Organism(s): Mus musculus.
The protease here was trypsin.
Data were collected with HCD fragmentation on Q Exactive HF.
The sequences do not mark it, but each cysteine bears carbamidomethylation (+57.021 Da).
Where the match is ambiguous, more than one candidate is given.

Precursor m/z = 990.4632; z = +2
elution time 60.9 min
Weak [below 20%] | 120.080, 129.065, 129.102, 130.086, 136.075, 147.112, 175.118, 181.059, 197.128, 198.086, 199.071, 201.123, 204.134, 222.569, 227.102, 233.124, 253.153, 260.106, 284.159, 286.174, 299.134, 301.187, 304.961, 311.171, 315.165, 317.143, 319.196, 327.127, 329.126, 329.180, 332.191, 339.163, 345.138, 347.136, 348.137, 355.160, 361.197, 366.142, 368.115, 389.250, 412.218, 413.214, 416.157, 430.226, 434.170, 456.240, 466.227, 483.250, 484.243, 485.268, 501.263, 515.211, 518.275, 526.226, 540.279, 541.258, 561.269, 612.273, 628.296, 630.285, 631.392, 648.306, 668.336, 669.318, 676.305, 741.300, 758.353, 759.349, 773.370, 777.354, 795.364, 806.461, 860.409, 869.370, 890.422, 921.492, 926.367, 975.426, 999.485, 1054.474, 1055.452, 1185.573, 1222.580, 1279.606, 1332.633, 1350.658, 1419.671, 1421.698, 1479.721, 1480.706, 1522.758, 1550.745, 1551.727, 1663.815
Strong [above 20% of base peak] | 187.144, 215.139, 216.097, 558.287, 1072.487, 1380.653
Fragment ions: 147.112 is y1+, 204.134 is y2+, 332.191 is y3+, 558.287 is y5+, 773.370 is y7+, 860.409 is y8+, 975.426 is y9+, 1072.487 is y10+, 1185.573 is y11+, 1332.633 is y12+, 1419.671 is y13+, 215.139 is b2+, 430.226 is b4+, 561.269 is b5+, 648.306 is b6+, 795.364 is b7+, 129.102 is y1-H2O+, 130.086 is y1-NH3+, 315.165 is y3-NH3+, 540.279 is y5-H2O+, 541.258 is y5-NH3+, 668.336 is y6-H2O+, 669.318 is y6-NH3+, 1054.474 is y10-H2O+, 1055.452 is y10-NH3+, 197.128 is b2-H2O+, 284.159 is b3-H2O+, 412.218 is b4-H2O+, 630.285 is b6-H2O+, 777.354 is b7-H2O+, 187.144 is a2+, 198.086 is internal SQ-H2O, 201.123 is internal LS, 216.097 is internal SQ, 227.102 is internal PE, 260.106 is internal QM, 311.171 is internal LSQ-H2O, 329.126 is internal SQM-H2O, 329.180 is internal LSQ, 347.136 is internal SQM, 355.160 is internal QPE, 434.170 is internal SQMS, 515.211 is internal PDSSQ, 120.080 is immonium F
Proposed sequence: TLSQMSFIPDSSQPEQGK [very strong]
Modified residues: none
Chemical formula: C84H134N22O31S
Theoretical neutral mass: 1978.9306 Da
Bond coverage: 13 of 17
From protein: RNA-binding protein 44 (Rbm44, Q3V089)
Protein positions: 694-711
Observed mass: 1978.912 Da